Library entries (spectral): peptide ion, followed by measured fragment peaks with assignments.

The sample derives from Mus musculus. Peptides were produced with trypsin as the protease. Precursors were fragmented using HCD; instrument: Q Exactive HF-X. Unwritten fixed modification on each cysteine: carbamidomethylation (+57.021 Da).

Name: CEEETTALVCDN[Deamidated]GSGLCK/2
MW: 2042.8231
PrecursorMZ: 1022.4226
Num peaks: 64
147.113 10 y1
169.134 12
172.061 18
175.119 14
200.103 8
234.146 8
254.113 8
259.094 12
274.102 9
301.103 20
303.918 10
307.143 19 y2
312.156 14
356.109 17
374.119 32
384.153 13
387.150 8
401.181 11
403.230 8
418.209 45
430.146 17
477.251 13 y4
513.232 8
527.166 7
545.173 42
549.194 10
552.278 10
564.281 16 y5
580.273 13
614.192 10
621.304 33 y6
632.207 17
646.314 7
662.242 10
694.313 9
695.301 8
697.231 42
712.336 7
715.240 28
736.331 28 y7
768.271 11
774.379 8
776.355 7
786.279 98
804.289 17
822.901 9
833.376 17
851.361 19 y8
917.372 13
937.440 6
947.426 10
1011.388 96 y9
1013.979 34
1110.456 64 y10
1163.531 35
1164.520 14
1203.532 7
1220.550 100
1223.542 44 y11
1294.582 22 y12
1333.642 20
1395.634 9 y13
1440.600 6
1448.661 22
Certainty: confident